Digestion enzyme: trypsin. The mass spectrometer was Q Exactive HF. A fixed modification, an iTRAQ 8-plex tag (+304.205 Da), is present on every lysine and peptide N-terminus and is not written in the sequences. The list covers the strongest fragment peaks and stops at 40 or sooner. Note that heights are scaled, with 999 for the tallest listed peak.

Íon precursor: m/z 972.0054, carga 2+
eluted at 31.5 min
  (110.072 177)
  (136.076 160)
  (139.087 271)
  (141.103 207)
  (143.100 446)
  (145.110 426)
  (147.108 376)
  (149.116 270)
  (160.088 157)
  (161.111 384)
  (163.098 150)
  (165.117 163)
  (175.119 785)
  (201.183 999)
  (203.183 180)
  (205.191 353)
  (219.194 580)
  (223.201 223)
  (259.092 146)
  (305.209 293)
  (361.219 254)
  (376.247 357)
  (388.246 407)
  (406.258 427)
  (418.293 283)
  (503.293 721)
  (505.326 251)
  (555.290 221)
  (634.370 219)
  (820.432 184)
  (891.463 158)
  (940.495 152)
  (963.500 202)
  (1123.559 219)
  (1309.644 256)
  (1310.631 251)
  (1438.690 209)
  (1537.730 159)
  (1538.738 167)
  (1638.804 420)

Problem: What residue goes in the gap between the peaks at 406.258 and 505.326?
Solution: Gap: 99.068 | Match: valine (V) | Residue mass: 99.068

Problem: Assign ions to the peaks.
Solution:
m/z 175.119: y1
m/z 503.293: y4
m/z 406.258: b1
m/z 305.209: intact tag
m/z 1309.644: y12
m/z 505.326: b2
m/z 634.370: b3
m/z 1123.559: y10
m/z 1438.690: y13
m/z 963.500: p-NH3^2
m/z 820.432: b5
m/z 1538.738: y14 M+1
m/z 136.076: imm(Y)
m/z 1537.730: y14
m/z 891.463: b6

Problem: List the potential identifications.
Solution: TVEGEAASYLDQISR 99%

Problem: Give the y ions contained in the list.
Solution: y1, y4, y10, y12, y13 and y14.

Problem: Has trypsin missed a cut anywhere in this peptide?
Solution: There are none.